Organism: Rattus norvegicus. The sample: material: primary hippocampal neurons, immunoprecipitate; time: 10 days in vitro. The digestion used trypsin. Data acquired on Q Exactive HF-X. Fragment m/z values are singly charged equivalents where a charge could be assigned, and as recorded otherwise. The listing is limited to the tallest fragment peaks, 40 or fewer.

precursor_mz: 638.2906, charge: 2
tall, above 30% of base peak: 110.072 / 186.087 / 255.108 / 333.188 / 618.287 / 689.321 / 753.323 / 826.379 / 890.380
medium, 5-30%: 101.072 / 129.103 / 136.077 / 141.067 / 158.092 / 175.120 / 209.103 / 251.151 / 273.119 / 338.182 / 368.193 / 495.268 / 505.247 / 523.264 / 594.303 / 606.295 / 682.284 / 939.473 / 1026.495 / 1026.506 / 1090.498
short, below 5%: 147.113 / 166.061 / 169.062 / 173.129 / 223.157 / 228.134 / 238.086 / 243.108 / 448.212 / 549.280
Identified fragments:
175.120 y(1)
333.188 y(3)
448.212 y(4)
682.284 y(6)
753.323 y(7)
890.380 y(8)
1090.498 y(10)
186.087 b(2)
273.119 b(3)
523.264 b(5)
594.303 b(6)
618.287 y(6)-CH4SO
689.321 y(7)-CH4SO
826.379 y(8)-CH4SO
1026.495 y(10)-CH4SO
169.062 b(2)-NH3
255.108 b(3)-H2O
368.193 b(4)-H2O
158.092 a(2)
495.268 a(5)
606.295 prec-CH4SO(2+)
209.103 HA internal
223.157 IH-CO internal
251.151 IH internal
338.182 SIH internal
110.072 imm H
Candidates, best first:
1. NASIHASM[Oxidation]DSAR | 0.99
Formula: C49H82N18O20S
Theoretical neutral mass: 1274.5673 Da
Error: -0.5 ppm
Backbone bonds with an ion: 8 of 11
Source protein: Phospholipid phosphatase-related protein type 4 (Plppr4, Q7TMB7)
Location: 433-444
Taxon: Rattus norvegicus
Precursor neutral mass: 1274.567 Da
Order taken from the database: N1-A2, S7-M8, S10-A11